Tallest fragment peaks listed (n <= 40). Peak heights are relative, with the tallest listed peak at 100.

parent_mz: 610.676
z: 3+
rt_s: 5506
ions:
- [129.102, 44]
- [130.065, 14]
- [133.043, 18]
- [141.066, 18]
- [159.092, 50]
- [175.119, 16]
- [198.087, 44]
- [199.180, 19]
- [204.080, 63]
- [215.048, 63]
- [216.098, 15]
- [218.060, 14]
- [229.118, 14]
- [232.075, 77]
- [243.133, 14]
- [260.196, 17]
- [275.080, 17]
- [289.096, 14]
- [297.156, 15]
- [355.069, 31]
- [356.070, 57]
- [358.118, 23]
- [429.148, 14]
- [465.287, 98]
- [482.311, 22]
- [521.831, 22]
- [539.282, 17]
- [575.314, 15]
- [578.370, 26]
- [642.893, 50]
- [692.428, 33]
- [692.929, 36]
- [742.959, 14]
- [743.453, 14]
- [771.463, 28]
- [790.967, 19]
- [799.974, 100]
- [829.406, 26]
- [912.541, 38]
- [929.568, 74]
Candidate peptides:
1. AC(cam)GGTVELIPPPRPLPR 99%
Modifications: carbamidomethylation on C2
Molecular formula: C81H136N24O22S
Source protein: SAM-dependent MTase RsmB/NOP-type domain-containing protein (LtaPh_1712800, A0A640KE08)
Protein positions: 601-617
Precursor neutral mass: 1829.006 Da
Ion assignments: 175.119 y1; 482.311 y4; 929.568 y8; 465.287 y8++; 521.831 y9++; 578.370 y10++; 642.893 y11++; 692.428 y12++; 742.959 y13++; 771.463 y14++; 799.974 y15++; 232.075 b2; 289.096 b3; 912.541 y8-NH3; 790.967 y15-H2O++; 204.080 a2; 198.087 internal GGT-H2O; 216.098 internal GGT; 218.060 internal C(cam)G; 229.118 internal VE; 243.133 internal EL; 275.080 internal C(cam)GG; 133.043 immonium C(cam); 692.929 y12++ M+1

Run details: Organisms in this study: Leishmania tarentolae and Trypanosoma cruzi cruzi. Proteins were subjected to digestion with trypsin. These are HCD spectra acquired on Q Exactive.